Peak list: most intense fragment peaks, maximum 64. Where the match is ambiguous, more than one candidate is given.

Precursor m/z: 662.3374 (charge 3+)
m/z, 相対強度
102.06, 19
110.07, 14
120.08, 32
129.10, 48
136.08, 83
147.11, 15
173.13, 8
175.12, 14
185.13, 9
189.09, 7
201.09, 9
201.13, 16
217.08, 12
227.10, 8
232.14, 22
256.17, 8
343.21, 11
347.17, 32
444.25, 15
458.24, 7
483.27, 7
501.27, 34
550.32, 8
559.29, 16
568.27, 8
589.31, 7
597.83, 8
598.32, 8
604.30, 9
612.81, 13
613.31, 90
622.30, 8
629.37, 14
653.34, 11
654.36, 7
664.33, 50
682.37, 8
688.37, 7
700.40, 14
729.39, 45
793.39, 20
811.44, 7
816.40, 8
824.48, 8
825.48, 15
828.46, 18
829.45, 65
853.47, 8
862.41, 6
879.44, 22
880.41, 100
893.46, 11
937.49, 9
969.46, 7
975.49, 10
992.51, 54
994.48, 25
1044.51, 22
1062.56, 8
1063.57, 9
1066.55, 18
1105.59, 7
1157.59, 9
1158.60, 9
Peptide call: KTTQGLAEYISEYGPEAK (0.99)
Formula: C88H137N21O31
Error: +5.8 ppm
Share of listed intensity explained: 50%
Bonds covered: 10 of 17
Protein match: Phosphoglucomutase (DEACI_2489, A0A8S0X5N7)
Protein's organism: Acididesulfobacillus acetoxydans
Peak annotations: 102.06 [imm(E)], 129.10 [y1-H2O], 136.08 [imm(Y)], 147.11 [y1], 185.13 [int. LA], 189.09 [int. SE-CO], 201.09 [int. AE], 201.13 [y2-NH3], 217.08 [int. SE], 227.10 [int. PE], 444.25 [y4], 501.27 [y5], 629.37 [b6], 664.33 [y6], 700.40 [b7], 793.39 [y7], 811.44 [b8-H2O], 829.45 [b8], 880.41 [y8], 975.49 [b9-NH3], 992.51 [b9], 1105.59 [b10]

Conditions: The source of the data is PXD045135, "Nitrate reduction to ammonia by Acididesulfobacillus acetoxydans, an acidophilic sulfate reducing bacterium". Sample organism: Acididesulfobacillus acetoxydans. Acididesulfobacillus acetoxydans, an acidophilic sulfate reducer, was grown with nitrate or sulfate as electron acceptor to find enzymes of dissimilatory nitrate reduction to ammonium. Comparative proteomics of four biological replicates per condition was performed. Protease for the digest: trypsin. The mass spectrometer used was Orbitrap Exploris 480, with HCD as the fragmentation method.